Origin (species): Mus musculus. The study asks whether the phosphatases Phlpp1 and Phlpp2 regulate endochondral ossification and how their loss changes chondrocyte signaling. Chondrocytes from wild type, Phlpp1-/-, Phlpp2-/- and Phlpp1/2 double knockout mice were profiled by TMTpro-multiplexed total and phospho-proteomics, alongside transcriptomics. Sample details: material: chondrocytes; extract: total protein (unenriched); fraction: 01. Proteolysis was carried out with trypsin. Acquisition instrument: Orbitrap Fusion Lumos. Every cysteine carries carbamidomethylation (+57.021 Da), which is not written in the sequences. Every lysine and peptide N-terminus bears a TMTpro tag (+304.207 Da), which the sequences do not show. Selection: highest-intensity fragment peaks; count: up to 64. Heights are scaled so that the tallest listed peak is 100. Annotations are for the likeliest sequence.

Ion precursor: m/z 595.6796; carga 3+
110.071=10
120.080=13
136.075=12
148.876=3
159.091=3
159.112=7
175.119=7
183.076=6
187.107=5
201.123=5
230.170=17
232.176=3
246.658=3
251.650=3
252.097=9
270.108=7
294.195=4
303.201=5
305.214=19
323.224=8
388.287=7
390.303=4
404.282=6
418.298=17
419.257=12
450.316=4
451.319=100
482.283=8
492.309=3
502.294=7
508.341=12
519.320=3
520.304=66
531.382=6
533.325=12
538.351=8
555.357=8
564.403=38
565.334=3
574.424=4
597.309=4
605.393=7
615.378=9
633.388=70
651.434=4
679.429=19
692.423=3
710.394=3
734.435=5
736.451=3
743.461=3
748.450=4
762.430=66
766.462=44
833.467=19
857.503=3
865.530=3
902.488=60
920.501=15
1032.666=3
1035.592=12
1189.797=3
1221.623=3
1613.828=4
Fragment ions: y1 +K at 451.319, y2 +L at 564.403, y3 +D at 679.429, y4 +S at 766.462, y5 +V at 865.530, b1 +N at 419.257, b2 +T at 520.304, b3 +L at 633.388, b4 +E at 762.430, b5 +A at 833.467, b6 +S at 920.501, b9 +VSD at 1221.623, y4-H2O at 748.450, b2-H2O at 502.294, b3-H2O at 615.378, b6-H2O at 902.488, a2 at 492.309, a3 at 605.393, a4 at 734.435, int(SV-CO) at 159.112, int(SV) at 187.107, cleaved tag at 305.214
Plausible peptides:
1. NTLEASVSDLK (confidence 0.99)
Modifications: only the fixed ones | Formula: C65[13C]14H135N15[15N]4O26 | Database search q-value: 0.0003 | Precursor neutral mass: 1784.017 Da